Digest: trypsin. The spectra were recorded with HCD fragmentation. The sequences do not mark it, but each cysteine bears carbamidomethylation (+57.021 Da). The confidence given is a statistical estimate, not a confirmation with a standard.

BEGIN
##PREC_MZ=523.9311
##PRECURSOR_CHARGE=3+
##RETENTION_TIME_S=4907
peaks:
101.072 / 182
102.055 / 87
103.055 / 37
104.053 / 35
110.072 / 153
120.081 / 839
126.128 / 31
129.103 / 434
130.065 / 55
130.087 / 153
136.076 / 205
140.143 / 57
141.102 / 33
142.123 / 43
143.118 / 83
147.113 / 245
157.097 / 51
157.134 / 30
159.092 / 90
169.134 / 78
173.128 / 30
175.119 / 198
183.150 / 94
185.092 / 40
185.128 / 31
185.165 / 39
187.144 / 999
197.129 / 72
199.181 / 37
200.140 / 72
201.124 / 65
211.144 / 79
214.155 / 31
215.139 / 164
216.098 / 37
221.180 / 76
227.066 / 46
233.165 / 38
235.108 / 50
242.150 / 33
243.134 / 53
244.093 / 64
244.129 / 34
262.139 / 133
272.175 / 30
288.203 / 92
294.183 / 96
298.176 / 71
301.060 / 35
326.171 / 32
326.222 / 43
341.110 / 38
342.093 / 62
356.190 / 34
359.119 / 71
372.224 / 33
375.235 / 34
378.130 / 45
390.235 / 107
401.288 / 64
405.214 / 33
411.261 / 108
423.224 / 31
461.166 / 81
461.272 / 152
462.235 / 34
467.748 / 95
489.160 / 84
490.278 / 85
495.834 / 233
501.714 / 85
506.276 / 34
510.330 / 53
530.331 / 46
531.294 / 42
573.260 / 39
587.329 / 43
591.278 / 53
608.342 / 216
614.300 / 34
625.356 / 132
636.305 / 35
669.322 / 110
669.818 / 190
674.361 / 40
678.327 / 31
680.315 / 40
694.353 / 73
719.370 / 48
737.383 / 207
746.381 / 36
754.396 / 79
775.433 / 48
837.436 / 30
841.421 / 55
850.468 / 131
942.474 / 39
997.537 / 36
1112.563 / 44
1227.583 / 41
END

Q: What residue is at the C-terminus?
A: Lysine, i.e. K.

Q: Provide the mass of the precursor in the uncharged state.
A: The value is 1568.771 Da, the product of (m/z − 1.00728) and 3.

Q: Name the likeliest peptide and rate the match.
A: TLQDDFLEFAKDK (confidence 99%)

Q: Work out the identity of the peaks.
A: imm(Q) (101.072), imm(E) (102.055), imm(F) (120.081), y1-H2O (129.103), y1-NH3 (130.087), y1 (147.113), a2 (187.144), b2-H2O (197.129), internal AK (200.140), internal LQ-CO (214.155), b2 (215.139), internal QD-CO (216.098), internal LQ (242.150), internal LE (243.134), internal QD (244.093), y2-H2O (244.129), y2 (262.139), b3-NH3 (326.171), internal QDD (359.119), y3-H2O (372.224), internal DDF (378.130), y3 (390.235), y4 (461.272), internal FAKD (462.235), y5 (608.342), y10++ (614.300), y11-H2O++ (669.322), y11-NH3++ (669.818), y11++ (678.327), y6-H2O (719.370), y6 (737.383), y7 (850.468), y8 (997.537), y9 (1112.563), y10 (1227.583)

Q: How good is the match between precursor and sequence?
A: That is an error of -0.5 ppm, since the calculated m/z is 523.9314.

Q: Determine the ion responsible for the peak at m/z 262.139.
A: The peak at m/z 262.139 comes from y2, that is, the last 2 residues (DK), charge 1+.